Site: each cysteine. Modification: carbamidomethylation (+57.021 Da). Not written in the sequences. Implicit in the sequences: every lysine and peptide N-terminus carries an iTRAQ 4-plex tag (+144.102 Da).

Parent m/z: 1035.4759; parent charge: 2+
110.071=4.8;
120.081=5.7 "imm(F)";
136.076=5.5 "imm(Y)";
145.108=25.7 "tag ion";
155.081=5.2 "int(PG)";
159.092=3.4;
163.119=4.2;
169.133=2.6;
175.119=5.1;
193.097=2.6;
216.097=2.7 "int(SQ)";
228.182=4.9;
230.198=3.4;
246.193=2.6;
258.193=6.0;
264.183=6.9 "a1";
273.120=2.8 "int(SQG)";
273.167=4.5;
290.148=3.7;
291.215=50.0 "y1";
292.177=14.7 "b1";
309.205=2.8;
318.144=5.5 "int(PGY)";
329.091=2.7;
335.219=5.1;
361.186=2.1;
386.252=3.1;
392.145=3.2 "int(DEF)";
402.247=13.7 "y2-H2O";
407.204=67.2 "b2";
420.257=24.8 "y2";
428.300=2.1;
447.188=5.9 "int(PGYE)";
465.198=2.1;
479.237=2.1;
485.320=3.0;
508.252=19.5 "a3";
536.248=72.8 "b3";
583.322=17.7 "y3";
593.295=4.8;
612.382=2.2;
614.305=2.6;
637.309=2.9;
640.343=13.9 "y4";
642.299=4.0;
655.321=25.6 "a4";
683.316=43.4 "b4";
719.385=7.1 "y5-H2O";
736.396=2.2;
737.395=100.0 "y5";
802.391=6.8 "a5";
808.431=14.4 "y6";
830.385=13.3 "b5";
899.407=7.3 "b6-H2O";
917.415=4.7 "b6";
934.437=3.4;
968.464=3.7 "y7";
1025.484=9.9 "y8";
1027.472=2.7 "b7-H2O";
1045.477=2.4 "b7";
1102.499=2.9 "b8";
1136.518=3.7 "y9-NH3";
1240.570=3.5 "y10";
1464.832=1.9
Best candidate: FDEFFSQGCAPGYEK (confidence 0.99)
Mods: only the fixed ones
Calculated mass: 2068.9444 Da
Cleavages seen: 14 of 14
Precursor neutral mass: 2068.937 Da
Stretches of unproven order: none

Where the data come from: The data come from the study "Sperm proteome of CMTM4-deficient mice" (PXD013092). Sampled organism(s): Mus musculus. Experimental condition: material: sperm; itraq mix: Cmtm4 knockout and wild type. The digesting enzyme was trypsin. Instrument used: Q Exactive.